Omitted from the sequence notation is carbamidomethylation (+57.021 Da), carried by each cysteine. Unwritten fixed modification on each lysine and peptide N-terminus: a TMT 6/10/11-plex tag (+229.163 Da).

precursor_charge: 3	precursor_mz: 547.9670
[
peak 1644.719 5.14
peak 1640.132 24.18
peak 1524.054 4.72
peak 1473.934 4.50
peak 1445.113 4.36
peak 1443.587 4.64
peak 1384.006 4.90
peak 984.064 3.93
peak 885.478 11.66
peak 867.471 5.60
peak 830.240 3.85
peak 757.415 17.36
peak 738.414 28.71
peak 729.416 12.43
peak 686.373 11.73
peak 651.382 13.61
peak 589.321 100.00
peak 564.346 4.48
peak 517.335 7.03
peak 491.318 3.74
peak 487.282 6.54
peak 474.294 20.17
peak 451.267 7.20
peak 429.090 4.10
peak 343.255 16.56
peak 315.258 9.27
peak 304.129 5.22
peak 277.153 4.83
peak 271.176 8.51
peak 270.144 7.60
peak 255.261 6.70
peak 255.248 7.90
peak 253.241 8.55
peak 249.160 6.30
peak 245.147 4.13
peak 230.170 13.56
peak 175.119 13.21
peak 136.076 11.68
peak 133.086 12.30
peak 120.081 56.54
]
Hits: {"IMDPAFSSLYLR": "high"}
PTMs: only the fixed ones
Chemical formula: C73[13C]4H121N16[15N]O20S
Precursor neutral mass: 1640.879 Da
Order not fixed by the main ion series: Y10-L11
Assigned peaks: 120.081 = Imm-F | 136.076 = Imm-Y | 175.119 = y1+ | 230.170 = intact tag | 249.160 = LY-CO internal | 271.176 = y2-NH3+ | 277.153 = LY internal | 315.258 = a1+ | 343.255 = b1+ | 451.267 = y3+ | 474.294 = b2+ | 564.346 = y4+ | 589.321 = b3+ | 651.382 = y5+ | 686.373 = b4+ | 729.416 = a5+ | 738.414 = y6+ | 757.415 = b5+ | 867.471 = y7-H2O+ | 885.478 = y7+

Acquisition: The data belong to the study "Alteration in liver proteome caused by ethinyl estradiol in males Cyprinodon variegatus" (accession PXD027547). The sample was prepared from Cyprinodon variegatus. Conditions of this sample: run type: fraction series; material: liver; sex: male; TMT mix: 5 ethinyl estradiol 100 ng/L pools and 5 solvent control (DMSO) pools; time: 7 days exposure. The digesting enzyme was trypsin. Acquisition instrument: LTQ Orbitrap Elite.